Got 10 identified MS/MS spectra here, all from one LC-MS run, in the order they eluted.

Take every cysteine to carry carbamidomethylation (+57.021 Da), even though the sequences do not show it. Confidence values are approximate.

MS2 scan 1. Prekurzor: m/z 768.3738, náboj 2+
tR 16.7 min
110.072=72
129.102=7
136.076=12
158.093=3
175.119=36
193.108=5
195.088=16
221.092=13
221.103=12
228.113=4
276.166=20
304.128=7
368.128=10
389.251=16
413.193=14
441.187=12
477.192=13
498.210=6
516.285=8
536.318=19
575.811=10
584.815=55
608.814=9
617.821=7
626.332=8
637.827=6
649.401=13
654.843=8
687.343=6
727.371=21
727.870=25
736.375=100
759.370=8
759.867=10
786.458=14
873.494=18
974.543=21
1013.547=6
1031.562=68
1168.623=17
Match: YGM(+15.99)HGTSHLFITR
Posterior probability: 99%
Explained peaks: 110.072 is imm. H; 136.076 is imm. Y; 158.093 is y1-NH3; 175.119 is y1; 195.088 is int. HG; 221.092 is b2; 276.166 is y2; 304.128 is b3-CH4SO; 368.128 is b3; 389.251 is y3; 441.187 is b4-CH4SO; 498.210 is b5-CH4SO; 516.285 is y9 2+; 536.318 is y4; 575.811 is y10-H2O 2+; 584.815 is y10 2+; 649.401 is y5; 736.375 is precursor-CH4SO 2+; 759.370 is precursor-H2O 2+; 759.867 is precursor-NH3 2+; 786.458 is y6; 873.494 is y7; 974.543 is y8; 1013.547 is y9-H2O; 1031.562 is y9; 1168.623 is y10

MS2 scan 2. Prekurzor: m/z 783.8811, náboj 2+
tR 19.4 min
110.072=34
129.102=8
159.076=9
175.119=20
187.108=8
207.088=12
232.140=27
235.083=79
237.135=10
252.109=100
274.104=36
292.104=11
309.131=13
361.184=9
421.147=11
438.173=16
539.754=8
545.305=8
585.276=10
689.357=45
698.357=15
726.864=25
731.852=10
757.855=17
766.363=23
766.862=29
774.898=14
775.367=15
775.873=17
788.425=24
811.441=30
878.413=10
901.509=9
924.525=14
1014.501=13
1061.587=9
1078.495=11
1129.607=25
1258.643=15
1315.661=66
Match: NHGEGGNLVGSALEGR
Posterior probability: 90%
Explained peaks: 110.072 is imm. H; 159.076 is int. SA; 175.119 is y1; 232.140 is y2; 235.083 is b2-NH3; 252.109 is b2; 292.104 is b3-NH3; 309.131 is b3; 361.184 is y3; 421.147 is b4-NH3; 438.173 is b4; 545.305 is y5; 689.357 is y7; 726.864 is y15 2+; 775.367 is precursor-NH3 2+; 775.873 is precursor-NH3 2+ 13C; 788.425 is y8; 878.413 is b9; 901.509 is y9; 1129.607 is y12; 1258.643 is y13; 1315.661 is y14
Probably mixed in: EFGATHIIIGHSER/2 at m/z 783.90, with 585.276 is y5; 698.357 is y6; 811.441 is y7; 924.525 is y8; 1061.587 is y9

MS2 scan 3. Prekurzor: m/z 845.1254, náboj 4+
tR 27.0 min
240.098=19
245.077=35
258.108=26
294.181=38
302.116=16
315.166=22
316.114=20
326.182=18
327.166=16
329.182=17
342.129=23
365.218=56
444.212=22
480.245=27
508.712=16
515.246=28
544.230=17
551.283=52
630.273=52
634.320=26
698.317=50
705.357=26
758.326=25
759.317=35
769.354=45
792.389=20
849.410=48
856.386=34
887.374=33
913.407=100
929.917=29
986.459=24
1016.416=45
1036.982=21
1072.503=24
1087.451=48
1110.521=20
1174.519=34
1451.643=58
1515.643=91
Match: AKDEADEQEAM(+15.99)ATLNTKPEDGGFGSAM(+15.99)ADAFK
Posterior probability: 99%
Explained peaks: 240.098 is int. EQ-H2O; 245.077 is int. DE; 258.108 is int. EQ; 294.181 is y2; 315.166 is b3; 316.114 is int. DEA; 329.182 is int. TLN; 342.129 is int. PED; 365.218 is y3; 444.212 is b4; 480.245 is y4; 508.712 is b9 2+; 515.246 is b5; 544.230 is b10 2+; 551.283 is y5; 630.273 is b6; 634.320 is y6-CH4SO; 698.317 is y6; 705.357 is y7-CH4SO; 758.326 is y15 2+; 759.317 is b7; 769.354 is y7; 792.389 is y8-CH4SO; 849.410 is y9-CH4SO; 856.386 is y8; 887.374 is b8; 913.407 is y9; 929.917 is y18 2+; 986.459 is y19 2+; 1016.416 is b9; 1036.982 is y20 2+; 1072.503 is y21 2+; 1087.451 is b10; 1110.521 is y12-CH4SO; 1174.519 is y12; 1451.643 is y15-CH4SO; 1515.643 is y15

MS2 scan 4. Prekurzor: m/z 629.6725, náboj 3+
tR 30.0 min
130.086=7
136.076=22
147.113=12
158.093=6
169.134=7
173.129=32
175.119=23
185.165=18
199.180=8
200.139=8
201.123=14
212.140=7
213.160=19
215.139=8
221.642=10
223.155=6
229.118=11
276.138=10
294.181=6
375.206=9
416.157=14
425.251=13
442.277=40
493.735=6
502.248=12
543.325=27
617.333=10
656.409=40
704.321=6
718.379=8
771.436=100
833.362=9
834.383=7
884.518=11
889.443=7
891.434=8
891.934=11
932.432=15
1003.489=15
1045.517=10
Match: M(+15.99)KVEITGNNIDITPGIR
Posterior probability: 99%
Explained peaks: 158.093 is y1-NH3; 175.119 is y1; 201.123 is int. VE-CO; 212.140 is b2-CH4SO; 215.139 is int. IT; 221.642 is y4 2+; 229.118 is int. VE; 276.138 is b2; 375.206 is b3; 425.251 is y4-NH3; 442.277 is y4; 493.735 is b9-NH3 2+; 502.248 is b9 2+; 543.325 is y5; 617.333 is b5; 656.409 is y6; 718.379 is b6; 771.436 is y7; 884.518 is y8; 889.443 is b8; 1003.489 is b9

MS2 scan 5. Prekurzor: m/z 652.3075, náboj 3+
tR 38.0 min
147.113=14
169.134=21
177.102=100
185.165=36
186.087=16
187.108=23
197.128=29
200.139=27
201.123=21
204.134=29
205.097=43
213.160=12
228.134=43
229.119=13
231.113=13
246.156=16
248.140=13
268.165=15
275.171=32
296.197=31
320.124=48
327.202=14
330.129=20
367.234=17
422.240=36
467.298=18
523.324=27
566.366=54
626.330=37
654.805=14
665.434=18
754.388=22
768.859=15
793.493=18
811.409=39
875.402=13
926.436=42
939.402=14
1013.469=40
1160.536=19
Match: GFDVDIANALCKEM(+15.99)EAR
Posterior probability: 90%
Explained peaks: 177.102 is a2; 205.097 is b2; 246.156 is y2; 320.124 is b3; 330.129 is int. DVD; 654.805 is y11 2+; 768.859 is y13 2+; 875.402 is y7-CH4SO; 939.402 is y7

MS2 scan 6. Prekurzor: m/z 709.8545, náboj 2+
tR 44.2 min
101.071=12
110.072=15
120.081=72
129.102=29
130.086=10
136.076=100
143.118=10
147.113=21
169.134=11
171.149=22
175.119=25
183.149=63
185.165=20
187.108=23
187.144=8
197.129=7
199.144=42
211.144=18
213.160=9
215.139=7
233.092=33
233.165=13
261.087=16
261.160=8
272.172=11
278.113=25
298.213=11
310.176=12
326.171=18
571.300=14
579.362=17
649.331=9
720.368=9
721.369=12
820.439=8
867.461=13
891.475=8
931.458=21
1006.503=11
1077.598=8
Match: YNPIDVM(+15.99)FLYK
Posterior probability: 90%
Explained peaks: 120.081 is imm. F; 129.102 is y1-H2O; 130.086 is y1-NH3; 136.076 is imm. Y; 147.113 is y1; 261.087 is b2-NH3; 278.113 is b2; 310.176 is y2; 326.171 is int. PID; 571.300 is y9 2+; 867.461 is y7-CH4SO; 931.458 is y7; 1077.598 is y9-CH4SO

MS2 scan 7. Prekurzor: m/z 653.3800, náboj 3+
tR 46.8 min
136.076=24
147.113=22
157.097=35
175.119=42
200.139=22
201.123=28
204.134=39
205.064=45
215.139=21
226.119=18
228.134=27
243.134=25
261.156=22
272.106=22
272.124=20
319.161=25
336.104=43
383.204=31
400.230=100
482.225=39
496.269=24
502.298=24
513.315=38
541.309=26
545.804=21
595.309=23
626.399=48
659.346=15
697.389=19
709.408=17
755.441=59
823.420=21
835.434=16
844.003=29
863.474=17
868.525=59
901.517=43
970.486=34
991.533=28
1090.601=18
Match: GVDIRPPQQVLELIPGAR
Posterior probability: 99%
Explained peaks: 157.097 is b2; 175.119 is y1; 200.139 is int. QV-CO; 215.139 is int. LE-CO; 226.119 is int. PQ; 228.134 is int. QV; 243.134 is int. LE; 272.124 is b3; 383.204 is y4-NH3; 400.230 is y4; 496.269 is b9 2+; 513.315 is y5; 541.309 is b5; 545.804 is b10 2+; 626.399 is y6; 709.408 is y13 2+; 755.441 is y7; 844.003 is y15 2+; 863.474 is b8; 868.525 is y8; 901.517 is y16 2+; 991.533 is b9; 1090.601 is b10
Probably mixed in: M(+15.99)GMFDIIYDGK/2 at m/z 653.30, with 147.113 is y1; 204.134 is y2; 205.064 is b2; 319.161 is y3; 336.104 is b3; 482.225 is y4; 595.309 is y5; 823.420 is y7; 970.486 is y8

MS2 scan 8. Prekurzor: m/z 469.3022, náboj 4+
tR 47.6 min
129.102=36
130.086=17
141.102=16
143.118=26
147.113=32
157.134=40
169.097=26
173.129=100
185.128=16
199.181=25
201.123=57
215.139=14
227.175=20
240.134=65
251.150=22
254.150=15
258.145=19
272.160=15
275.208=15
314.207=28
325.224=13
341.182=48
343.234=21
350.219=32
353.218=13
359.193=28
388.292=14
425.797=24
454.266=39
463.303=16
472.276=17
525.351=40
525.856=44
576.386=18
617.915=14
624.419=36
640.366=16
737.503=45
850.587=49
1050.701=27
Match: ISGITPAAISILLVHLKK
Posterior probability: 99%
Explained peaks: 129.102 is y1-H2O; 130.086 is y1-NH3; 141.102 is int. PA-CO; 147.113 is y1; 157.134 is int. AI-CO; 169.097 is int. PA; 173.129 is a2; 185.128 is int. AI; 199.181 is int. IL-CO; 201.123 is b2; 215.139 is int. IT; 227.175 is int. IL; 240.134 is b3-H2O; 251.150 is int. HL; 254.150 is int. GIT-H2O; 258.145 is b3; 272.160 is int. GIT; 275.208 is y2; 314.207 is int. ISI; 341.182 is int. TPAA; 350.219 is int. LVH; 353.218 is b4-H2O; 359.193 is int. SGIT; 388.292 is y3; 425.797 is y7 2+; 454.266 is b5-H2O; 463.303 is int. LLVH; 472.276 is b5; 525.351 is y4; 525.856 is y9 2+; 617.915 is y11 2+; 624.419 is y5; 640.366 is b7; 737.503 is y6; 850.587 is y7; 1050.701 is y9

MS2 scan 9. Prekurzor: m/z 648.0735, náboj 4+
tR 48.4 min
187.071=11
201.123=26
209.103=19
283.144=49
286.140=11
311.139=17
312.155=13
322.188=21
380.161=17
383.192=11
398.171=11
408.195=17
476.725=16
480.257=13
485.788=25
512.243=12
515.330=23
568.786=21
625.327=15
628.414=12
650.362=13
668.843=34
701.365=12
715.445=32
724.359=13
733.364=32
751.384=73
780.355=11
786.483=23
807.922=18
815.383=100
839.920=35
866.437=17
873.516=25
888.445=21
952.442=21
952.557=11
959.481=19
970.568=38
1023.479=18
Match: YFSLAESLGGVESLIAHPGTM(+15.99)THR
Posterior probability: 90%
Explained peaks: 201.123 is int. SL; 209.103 is int. AH; 283.144 is a2; 286.140 is int. GVE; 311.139 is b2; 322.188 is int. IAH; 380.161 is b3-H2O; 398.171 is b3; 408.195 is y7 2+; 476.725 is y8 2+; 512.243 is y9 2+; 568.786 is y10 2+; 625.327 is y11 2+; 668.843 is y12 2+; 701.365 is y13-CH4SO 2+; 724.359 is y13-H2O 2+; 733.364 is y13 2+; 751.384 is y7-CH4SO; 780.355 is b7-H2O; 807.922 is y16-CH4SO 2+; 815.383 is y7; 839.920 is y16 2+; 888.445 is y8-CH4SO; 952.442 is y8; 959.481 is y9-CH4SO; 1023.479 is y9

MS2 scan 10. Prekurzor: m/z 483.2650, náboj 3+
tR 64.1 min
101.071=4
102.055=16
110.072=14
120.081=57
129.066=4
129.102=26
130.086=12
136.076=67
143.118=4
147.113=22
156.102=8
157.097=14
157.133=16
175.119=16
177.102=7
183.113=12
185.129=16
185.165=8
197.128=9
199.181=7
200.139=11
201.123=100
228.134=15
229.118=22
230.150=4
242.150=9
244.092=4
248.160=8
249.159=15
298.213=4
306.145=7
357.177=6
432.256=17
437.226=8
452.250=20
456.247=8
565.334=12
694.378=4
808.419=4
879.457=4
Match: DIVGALANELGFTK
Posterior probability: 99%
Explained peaks: 101.071 is int. GA-CO; 102.055 is imm. E; 120.081 is imm. F; 129.066 is int. GA; 129.102 is y1-H2O; 130.086 is y1-NH3; 147.113 is y1; 157.097 is int. VG; 157.133 is int. AL-CO; 185.129 is int. AL; 201.123 is a2; 228.134 is int. VGA; 229.118 is b2; 230.150 is y2-H2O; 242.150 is int. GAL; 244.092 is int. NE; 248.160 is y2; 306.145 is int. GFT; 357.177 is int. NEL; 452.250 is y4; 456.247 is b5; 565.334 is y5; 694.378 is y6; 808.419 is y7; 879.457 is y8

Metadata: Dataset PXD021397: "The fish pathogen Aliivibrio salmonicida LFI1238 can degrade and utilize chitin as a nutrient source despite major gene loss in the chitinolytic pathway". Sample: Aliivibrio salmonicida LFI1238. Cultures in minimal medium with 1% beta-chitin harvested at mid-exponential phase; supernatant, pellet and chitin-bound fractions; BugBuster lysis, TCA precipitation, short SDS-gel cleanup, in-gel trypsin digestion, C18 ZipTip; label-free LC-MS/MS on Q Exactive. Recorded for this sample: strain: LFI1238; medium: minimal medium with 1% beta-chitin as sole carbon source; time: mid-exponential phase. The digestion used trypsin. Spectra from Q Exactive, fragmentation method HCD.